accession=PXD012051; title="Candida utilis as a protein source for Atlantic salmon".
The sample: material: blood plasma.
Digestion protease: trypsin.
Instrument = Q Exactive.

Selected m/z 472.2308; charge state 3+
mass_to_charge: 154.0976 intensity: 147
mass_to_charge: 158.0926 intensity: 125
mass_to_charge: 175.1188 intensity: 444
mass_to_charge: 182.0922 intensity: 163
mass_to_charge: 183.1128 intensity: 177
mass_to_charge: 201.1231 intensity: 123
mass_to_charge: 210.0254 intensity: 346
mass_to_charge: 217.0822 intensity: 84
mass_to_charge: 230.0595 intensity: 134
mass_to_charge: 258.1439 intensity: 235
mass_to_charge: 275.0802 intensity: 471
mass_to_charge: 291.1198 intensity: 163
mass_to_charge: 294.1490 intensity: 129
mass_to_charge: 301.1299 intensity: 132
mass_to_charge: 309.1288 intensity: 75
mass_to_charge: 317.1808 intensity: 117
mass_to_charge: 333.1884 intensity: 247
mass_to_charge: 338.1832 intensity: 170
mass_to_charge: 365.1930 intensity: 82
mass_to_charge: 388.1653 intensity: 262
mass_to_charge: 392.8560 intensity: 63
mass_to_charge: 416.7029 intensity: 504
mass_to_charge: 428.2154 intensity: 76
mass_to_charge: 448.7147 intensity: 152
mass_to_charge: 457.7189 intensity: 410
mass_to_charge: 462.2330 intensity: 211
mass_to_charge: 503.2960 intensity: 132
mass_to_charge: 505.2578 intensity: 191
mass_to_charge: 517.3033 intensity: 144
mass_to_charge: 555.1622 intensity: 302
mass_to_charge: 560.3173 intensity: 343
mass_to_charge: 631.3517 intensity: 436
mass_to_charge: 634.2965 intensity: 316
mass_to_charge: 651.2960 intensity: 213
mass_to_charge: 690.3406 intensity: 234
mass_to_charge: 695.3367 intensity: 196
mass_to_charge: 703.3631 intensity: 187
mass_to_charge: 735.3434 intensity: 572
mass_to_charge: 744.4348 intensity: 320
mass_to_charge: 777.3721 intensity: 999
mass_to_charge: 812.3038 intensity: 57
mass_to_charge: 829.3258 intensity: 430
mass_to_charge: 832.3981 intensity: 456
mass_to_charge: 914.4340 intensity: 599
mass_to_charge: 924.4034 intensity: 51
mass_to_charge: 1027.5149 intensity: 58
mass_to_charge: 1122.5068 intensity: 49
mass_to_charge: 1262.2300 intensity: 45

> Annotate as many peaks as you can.
  175.1188 y1 +R
  333.1884 y3 +SA
  462.2330 y4 +E
  690.3406 y6 +EV
  777.3721 y7 +S
  914.4340 y8 +H
  457.7189 y8²⁺
  1027.5149 y9 +L
  651.2960 y11²⁺ +C[+57.0215]N
  388.1653 b3 +IC[+57.0215]N
  158.0926 y1-NH3
  448.7147 y8-H2O²⁺
  505.2578 y9-H2O²⁺
  338.1832 int LHS
  365.1930 int NLH

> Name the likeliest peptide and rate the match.
IC[+57.0215]NLHSEVESAR
Posterior probability: 0.99
Could also be: nothing close